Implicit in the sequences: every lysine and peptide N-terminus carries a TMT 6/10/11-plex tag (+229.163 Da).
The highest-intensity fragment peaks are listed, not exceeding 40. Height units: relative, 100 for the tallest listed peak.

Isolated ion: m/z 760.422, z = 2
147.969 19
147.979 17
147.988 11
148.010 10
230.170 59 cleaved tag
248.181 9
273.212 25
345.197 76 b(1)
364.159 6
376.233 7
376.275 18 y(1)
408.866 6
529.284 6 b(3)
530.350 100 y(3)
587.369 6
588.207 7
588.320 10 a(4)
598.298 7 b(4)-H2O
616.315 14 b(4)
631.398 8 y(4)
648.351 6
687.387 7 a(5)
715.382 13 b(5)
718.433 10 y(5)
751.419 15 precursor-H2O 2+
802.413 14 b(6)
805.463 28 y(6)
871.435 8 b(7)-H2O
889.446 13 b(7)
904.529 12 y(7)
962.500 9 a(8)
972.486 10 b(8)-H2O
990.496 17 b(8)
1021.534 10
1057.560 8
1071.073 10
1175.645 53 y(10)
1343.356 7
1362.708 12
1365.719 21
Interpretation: DPSSVSSTPGK
Chance of being right: 0.99
Molecular formula: C59[13C]8H112N14[15N]2O23; Cleavages seen: 8 of 10; Measured neutral mass: 1518.829 Da

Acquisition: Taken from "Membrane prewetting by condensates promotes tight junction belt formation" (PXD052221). Biological source: Canis lupus familiaris. Cleavage enzyme: trypsin. Measured on Orbitrap Fusion Lumos.